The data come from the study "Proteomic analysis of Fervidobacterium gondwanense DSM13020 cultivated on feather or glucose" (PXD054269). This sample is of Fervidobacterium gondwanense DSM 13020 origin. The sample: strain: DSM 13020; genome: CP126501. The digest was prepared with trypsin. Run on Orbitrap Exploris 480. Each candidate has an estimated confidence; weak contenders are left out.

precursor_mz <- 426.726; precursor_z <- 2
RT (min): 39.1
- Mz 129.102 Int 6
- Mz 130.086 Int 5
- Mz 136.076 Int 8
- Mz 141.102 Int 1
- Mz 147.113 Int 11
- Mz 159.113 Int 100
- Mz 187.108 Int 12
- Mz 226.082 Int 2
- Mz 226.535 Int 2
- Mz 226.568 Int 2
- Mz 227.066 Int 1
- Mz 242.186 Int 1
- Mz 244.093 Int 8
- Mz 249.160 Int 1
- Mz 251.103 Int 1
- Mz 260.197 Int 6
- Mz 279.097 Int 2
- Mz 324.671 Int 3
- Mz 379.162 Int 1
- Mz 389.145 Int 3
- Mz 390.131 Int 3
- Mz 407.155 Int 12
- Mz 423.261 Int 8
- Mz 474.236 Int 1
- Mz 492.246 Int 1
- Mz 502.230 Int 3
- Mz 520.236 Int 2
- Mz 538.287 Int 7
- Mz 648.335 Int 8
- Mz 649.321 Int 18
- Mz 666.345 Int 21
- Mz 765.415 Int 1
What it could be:
#1 SVQDYLK (99%)
Modified residues: none; Formula: C38H61N9O13; Theoretical neutral mass: 851.4389 Da; Bond coverage: 6 of 6; Protein match: Peptide/nickel transport system substrate-binding protein (SAMN02745226_00706, A0A1M7SBG3); Residues: 423-429; Organism: Fervidobacterium gondwanense; Precursor neutral mass: 851.437 Da
Assignments: y_1 (147.113); y_2 (260.197); y_3 (423.261); y_4 (538.287); y_5 (666.345); y_6 (765.415); b_2 (187.108); y_1-H2O (129.102); y_1-NH3 (130.086); y_2-H2O (242.186); y_5-H2O (648.335); y_5-NH3 (649.321); y_5-H2O^2+ (324.671); a_2 (159.113); int. QD (244.093); int. DY-CO (251.103); int. DY (279.097); int. QDY (407.155); int. QDYL (520.236); Y immonium (136.076)